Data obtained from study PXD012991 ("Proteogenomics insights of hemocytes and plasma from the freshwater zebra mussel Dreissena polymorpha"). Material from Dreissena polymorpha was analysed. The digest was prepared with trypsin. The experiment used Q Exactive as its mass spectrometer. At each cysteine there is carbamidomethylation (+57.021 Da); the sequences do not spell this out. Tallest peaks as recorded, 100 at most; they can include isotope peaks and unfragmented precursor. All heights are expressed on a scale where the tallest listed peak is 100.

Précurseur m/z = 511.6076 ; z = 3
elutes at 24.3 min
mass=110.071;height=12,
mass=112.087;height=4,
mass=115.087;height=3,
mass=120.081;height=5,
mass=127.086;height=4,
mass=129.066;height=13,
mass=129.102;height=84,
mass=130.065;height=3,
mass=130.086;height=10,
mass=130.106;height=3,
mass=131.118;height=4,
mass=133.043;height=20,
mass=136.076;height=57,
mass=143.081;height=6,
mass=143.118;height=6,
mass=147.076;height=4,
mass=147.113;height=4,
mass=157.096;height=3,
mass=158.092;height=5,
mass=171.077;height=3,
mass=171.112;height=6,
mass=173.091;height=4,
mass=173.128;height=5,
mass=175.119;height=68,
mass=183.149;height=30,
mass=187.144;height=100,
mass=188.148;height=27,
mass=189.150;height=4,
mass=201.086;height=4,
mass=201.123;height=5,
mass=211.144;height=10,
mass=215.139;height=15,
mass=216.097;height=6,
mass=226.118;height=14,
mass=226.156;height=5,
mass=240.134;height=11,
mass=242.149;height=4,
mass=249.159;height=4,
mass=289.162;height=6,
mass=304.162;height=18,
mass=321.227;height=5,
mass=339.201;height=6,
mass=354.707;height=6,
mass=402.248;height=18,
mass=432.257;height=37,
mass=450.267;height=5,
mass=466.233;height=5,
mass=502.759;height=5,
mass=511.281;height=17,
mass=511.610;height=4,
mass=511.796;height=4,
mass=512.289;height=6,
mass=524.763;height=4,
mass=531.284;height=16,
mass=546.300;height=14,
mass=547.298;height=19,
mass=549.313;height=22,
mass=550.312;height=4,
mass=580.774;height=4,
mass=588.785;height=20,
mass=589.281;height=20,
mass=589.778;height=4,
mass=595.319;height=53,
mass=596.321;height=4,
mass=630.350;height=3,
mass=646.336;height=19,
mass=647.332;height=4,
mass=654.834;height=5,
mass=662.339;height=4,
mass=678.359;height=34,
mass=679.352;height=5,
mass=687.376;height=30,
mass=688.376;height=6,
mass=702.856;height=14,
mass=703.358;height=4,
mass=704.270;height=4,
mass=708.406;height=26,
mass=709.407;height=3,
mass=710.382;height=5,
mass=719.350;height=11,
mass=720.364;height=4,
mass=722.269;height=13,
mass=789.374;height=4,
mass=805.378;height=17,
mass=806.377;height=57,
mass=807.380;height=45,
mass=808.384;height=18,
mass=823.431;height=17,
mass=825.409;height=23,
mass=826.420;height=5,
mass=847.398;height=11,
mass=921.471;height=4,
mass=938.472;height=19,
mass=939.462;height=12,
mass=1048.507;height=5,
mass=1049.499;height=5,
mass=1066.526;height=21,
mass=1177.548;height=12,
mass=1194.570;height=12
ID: KPLQQDDLYKER
How sure: confident, 99%
Molecular formula: C67H109N19O22 | Calculated mass: 1531.7995 Da | Mass error: +1.0 ppm | Explained intensity: 36% | Bond coverage: 11 of 11 | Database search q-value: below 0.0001 | Observed mass: 1531.801 Da | Order not shown by the fragments: none
Fragment assignments:
* 175.119 = y1
* 136.076 = Y immonium
* 595.319 = y4
* 432.257 = y3
* 708.406 = y5
* 825.409 = b7
* 1066.526 = y8
* 589.281 = y9-NH3^2
* 588.785 = y9-H2O^2
* 938.472 = y7
* 304.162 = y2
* 823.431 = y6
* 702.856 = y11^2
* 1194.570 = y9
* 1177.548 = y9-NH3
* 354.707 = y5^2
* 339.201 = internal PLQ
* 289.162 = y4-H2O^2
* 158.092 = y1-NH3
* 1049.499 = y8-NH3
* 226.156 = b2
* 321.227 = b3-H2O
* 1048.507 = y8-H2O
* 450.267 = b4-NH3
* 710.382 = b6
* 596.321 = y4 M+1
* 112.087 = R-NH3 immonium
* 921.471 = b8-NH3
* 589.778 = y9-NH3^2 M+1
* 524.763 = y8-H2O^2
* 511.610 = p^3
* 703.358 = y11^2 M+1
* 709.407 = y5 M+1